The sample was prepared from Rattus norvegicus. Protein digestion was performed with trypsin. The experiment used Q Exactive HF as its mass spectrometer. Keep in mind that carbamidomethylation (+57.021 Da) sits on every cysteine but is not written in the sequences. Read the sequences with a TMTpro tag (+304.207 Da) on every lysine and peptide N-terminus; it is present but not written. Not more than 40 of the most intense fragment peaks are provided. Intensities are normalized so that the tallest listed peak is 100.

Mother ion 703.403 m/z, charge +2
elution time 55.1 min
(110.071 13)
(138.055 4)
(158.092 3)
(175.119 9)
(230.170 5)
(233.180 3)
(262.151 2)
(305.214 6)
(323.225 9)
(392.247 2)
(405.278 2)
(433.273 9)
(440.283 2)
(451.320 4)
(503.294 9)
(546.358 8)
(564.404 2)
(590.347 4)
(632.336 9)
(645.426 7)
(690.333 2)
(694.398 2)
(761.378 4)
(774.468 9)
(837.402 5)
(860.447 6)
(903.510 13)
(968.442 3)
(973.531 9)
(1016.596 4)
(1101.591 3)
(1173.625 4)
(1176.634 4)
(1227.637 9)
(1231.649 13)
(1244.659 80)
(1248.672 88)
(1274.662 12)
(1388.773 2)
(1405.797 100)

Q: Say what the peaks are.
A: {"175.119": "y1", "262.151": "y2", "503.294": "y4", "632.336": "y5", "761.378": "y6", "860.447": "y7", "973.531": "y8", "433.273": "b1", "546.358": "b2", "645.426": "b3", "774.468": "b4", "903.510": "b5", "1016.596": "b6", "158.092": "y1-NH3", "405.278": "a1", "694.398": "parent-H2O++", "1405.797": "parent", "305.214": "intact tag"}

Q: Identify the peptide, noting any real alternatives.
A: QLVEELQSR, probability 99%

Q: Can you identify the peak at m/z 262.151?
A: Peak m/z 262.151 -> y2: the last 2 residues (SR), charge 1+.

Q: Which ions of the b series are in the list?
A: b1, b2, b3, b4, b5 and b6.